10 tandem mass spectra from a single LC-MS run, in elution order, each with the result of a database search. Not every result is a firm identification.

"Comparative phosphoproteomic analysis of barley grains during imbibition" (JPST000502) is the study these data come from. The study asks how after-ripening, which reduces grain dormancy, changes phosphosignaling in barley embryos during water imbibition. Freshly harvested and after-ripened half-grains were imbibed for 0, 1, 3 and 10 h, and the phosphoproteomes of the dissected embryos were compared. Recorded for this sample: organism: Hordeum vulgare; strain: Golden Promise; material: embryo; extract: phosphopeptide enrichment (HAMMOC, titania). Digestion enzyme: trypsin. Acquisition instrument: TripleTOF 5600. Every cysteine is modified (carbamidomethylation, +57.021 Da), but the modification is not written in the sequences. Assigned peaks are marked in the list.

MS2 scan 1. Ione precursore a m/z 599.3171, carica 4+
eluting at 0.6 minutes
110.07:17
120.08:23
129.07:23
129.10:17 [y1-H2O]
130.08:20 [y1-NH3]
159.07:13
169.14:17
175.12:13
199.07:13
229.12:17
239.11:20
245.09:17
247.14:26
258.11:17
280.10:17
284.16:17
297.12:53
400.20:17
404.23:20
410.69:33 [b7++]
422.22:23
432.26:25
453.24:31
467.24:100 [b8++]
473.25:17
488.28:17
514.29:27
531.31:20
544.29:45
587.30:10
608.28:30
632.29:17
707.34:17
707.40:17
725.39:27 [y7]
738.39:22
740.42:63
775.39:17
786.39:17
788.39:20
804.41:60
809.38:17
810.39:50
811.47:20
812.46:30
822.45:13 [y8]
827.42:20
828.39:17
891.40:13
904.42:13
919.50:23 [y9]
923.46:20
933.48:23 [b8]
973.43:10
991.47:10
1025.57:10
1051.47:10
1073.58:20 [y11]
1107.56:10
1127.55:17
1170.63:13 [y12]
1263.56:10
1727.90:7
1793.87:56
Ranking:
* RGRSS[Phospho]PVLPPPPPGPPPPAAQNK: moderate, 75%
* RGRS[Phospho]SPVLPPPPPGPPPPAAQNK: very low, 15%
Neutral mass: 2393.239 Da

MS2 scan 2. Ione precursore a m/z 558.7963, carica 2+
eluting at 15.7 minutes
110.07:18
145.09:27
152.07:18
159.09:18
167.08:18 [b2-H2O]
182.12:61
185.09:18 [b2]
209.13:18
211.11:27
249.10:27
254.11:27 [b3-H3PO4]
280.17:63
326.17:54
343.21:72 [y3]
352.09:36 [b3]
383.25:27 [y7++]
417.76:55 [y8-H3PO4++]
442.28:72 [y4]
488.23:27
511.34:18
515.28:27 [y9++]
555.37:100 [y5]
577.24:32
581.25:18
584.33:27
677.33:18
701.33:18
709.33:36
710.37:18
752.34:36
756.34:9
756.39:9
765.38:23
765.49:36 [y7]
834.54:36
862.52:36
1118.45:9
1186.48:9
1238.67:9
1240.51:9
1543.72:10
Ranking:
* SPS[Phospho]PLLVPAR: very high, 98%
Share of listed intensity explained: 40%; Neutral mass: 1115.578 Da

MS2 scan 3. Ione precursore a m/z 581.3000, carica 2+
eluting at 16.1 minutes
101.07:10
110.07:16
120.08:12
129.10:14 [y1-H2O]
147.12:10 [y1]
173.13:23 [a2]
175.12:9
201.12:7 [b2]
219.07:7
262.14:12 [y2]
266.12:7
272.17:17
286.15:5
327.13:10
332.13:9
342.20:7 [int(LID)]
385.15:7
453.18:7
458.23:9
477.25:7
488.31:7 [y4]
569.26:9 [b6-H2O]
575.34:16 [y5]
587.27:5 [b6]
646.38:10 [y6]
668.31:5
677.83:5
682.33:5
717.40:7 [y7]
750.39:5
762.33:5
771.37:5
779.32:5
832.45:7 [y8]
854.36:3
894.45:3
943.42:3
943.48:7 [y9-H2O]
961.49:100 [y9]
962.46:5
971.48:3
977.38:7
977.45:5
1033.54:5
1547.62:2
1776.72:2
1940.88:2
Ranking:
* TVEDAASLIDK: high, 90%
Share of listed intensity explained: 53%; Neutral mass: 1160.585 Da

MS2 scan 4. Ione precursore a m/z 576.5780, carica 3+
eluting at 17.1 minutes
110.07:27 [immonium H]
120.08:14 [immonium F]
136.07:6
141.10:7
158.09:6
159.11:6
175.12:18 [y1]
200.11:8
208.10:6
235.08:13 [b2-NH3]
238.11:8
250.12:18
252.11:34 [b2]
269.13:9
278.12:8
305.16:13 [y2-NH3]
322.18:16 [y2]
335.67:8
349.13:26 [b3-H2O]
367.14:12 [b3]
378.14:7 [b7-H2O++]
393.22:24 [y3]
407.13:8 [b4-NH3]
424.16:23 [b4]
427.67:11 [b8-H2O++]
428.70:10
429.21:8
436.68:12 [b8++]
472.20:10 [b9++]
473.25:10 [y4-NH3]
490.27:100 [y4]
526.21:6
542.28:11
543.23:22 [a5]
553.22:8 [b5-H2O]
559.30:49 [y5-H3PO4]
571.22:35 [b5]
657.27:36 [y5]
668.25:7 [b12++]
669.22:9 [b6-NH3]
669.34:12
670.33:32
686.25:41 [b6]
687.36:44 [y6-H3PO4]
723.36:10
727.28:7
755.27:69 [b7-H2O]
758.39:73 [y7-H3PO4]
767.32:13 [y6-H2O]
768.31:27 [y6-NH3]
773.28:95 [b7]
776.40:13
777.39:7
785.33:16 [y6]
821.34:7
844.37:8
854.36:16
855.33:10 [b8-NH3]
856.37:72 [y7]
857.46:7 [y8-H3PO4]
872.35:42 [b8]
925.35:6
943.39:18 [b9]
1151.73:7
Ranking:
* HNDGFDSVAQS[Phospho]PAFR: very high, 99%
Share of listed intensity explained: 81%; Neutral mass: 1726.712 Da

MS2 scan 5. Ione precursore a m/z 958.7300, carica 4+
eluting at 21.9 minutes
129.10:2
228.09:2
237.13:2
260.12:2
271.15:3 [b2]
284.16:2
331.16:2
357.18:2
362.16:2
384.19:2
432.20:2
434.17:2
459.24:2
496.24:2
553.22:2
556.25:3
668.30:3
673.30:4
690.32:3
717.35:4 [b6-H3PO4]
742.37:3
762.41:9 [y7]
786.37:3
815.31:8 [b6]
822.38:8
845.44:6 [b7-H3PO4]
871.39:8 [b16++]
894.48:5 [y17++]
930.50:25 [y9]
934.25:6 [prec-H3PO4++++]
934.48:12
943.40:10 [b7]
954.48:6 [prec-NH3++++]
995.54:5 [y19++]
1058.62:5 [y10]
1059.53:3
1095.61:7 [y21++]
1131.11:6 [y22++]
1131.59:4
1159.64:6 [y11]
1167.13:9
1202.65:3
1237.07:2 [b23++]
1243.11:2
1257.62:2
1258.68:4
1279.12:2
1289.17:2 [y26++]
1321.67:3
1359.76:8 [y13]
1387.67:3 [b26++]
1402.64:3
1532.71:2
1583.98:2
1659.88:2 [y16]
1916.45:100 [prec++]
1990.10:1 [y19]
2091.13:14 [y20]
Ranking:
* RNTS[Phospho]FEKPSQSSAAAVTTTQSNVTVTKPAPSNFAVK: low, 50%
* RNT[Phospho]SFEKPSQSSAAAVTTTQSNVTVTKPAPSNFAVK: very low, 35%
Neutral mass: 3830.891 Da

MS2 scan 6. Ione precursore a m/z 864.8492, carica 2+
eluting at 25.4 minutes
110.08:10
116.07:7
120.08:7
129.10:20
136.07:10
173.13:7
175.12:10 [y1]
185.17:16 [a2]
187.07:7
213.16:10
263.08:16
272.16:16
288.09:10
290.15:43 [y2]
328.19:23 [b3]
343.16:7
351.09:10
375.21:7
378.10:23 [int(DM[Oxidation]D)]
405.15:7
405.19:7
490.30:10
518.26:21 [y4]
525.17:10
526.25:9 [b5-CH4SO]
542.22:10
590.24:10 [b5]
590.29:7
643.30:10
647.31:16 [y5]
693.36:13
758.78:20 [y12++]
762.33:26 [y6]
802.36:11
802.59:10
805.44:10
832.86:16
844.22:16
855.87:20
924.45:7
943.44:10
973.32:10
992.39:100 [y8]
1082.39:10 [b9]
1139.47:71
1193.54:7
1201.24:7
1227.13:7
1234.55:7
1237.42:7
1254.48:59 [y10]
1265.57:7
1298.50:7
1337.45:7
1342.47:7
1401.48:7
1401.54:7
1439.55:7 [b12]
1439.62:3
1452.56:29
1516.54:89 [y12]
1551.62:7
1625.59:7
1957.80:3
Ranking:
* IVDM[Oxidation]DFDDDELDDR: very high, 99%
Share of listed intensity explained: 48%; Neutral mass: 1727.684 Da

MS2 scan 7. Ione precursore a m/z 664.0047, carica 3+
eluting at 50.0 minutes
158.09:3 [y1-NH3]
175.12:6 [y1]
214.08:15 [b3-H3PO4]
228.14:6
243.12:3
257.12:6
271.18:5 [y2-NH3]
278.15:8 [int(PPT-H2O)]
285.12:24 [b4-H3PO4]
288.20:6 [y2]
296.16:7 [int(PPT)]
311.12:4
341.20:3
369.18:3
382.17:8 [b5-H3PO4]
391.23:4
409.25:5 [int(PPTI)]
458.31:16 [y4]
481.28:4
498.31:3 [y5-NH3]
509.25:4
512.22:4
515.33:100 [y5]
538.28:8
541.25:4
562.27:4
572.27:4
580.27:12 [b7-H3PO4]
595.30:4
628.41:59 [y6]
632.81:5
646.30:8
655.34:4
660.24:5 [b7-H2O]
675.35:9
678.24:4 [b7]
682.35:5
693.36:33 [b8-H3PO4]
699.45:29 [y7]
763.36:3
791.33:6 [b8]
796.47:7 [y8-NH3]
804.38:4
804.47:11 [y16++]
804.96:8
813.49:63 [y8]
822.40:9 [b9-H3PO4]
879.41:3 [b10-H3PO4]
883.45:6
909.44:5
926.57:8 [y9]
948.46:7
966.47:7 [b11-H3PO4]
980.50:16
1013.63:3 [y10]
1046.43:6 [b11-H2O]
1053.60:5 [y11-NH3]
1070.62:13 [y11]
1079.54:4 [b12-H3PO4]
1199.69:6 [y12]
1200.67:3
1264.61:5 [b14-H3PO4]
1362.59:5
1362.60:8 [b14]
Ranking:
* SGS[Phospho]APPTIEGSLNAIGGLLR: moderate, 65%
* S[Phospho]GSAPPTIEGSLNAIGGLLR: very low, 35%
Neutral mass: 1988.992 Da

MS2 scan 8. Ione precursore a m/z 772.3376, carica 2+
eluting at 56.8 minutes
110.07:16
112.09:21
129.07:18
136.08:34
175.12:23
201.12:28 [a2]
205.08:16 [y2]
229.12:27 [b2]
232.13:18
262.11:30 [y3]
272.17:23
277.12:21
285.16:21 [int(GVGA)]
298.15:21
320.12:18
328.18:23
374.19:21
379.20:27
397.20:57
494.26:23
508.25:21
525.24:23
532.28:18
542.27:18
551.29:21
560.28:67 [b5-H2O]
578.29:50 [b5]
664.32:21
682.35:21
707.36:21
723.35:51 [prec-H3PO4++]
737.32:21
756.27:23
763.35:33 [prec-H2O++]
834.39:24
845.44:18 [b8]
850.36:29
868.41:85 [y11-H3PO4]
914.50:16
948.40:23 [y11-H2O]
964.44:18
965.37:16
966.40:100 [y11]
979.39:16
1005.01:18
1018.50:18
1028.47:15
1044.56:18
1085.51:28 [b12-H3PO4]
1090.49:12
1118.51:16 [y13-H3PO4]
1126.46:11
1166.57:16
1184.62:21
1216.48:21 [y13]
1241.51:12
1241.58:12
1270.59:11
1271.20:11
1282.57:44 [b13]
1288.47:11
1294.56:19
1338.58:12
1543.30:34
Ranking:
* EVVSYPLGGS[Phospho]GGVGAD: high, 90%
Share of listed intensity explained: 41%; Neutral mass: 1542.661 Da

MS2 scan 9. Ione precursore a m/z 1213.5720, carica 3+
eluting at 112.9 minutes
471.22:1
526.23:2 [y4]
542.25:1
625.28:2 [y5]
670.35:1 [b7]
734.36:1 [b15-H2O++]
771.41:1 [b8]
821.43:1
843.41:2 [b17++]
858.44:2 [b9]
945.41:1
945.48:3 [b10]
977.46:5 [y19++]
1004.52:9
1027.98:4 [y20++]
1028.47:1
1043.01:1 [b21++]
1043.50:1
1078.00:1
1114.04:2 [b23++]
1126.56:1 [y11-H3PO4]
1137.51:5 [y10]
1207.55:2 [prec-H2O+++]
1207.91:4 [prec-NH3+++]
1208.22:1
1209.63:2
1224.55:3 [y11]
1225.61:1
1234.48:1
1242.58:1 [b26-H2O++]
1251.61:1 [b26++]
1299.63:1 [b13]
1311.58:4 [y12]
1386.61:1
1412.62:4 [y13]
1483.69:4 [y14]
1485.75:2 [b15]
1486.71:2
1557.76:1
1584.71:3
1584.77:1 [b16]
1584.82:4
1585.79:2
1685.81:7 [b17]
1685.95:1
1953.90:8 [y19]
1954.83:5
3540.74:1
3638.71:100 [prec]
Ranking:
* KPTNSAATSSPEQSVVTPTNSAATSSPEQSAVT[Phospho]PTK: moderate, 75%
* KPTNSAATSSPEQSVVTPTNSAATSSPEQSAVTPT[Phospho]K: very low, 15%
Neutral mass: 3637.694 Da

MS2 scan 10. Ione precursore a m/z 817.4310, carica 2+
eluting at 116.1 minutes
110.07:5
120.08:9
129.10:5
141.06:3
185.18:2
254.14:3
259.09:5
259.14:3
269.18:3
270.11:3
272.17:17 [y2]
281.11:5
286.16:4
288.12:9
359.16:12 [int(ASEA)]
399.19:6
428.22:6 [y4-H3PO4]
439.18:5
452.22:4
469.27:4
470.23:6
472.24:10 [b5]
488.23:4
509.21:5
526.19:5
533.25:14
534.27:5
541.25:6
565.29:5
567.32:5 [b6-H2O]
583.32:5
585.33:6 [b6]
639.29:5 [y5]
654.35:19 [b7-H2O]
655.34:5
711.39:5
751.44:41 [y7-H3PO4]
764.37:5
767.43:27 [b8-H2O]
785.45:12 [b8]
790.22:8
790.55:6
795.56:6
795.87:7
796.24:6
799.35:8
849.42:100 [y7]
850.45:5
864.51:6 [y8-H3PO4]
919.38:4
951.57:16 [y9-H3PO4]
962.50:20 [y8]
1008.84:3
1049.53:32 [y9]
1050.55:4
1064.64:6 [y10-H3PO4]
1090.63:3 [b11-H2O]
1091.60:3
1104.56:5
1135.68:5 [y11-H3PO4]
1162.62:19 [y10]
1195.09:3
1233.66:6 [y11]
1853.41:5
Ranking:
* IASEALSIPLLSS[Phospho]PR: high, 90%
* IASEALSIPLLS[Phospho]SPR: very low, 5%
Share of listed intensity explained: 63%; Neutral mass: 1632.847 Da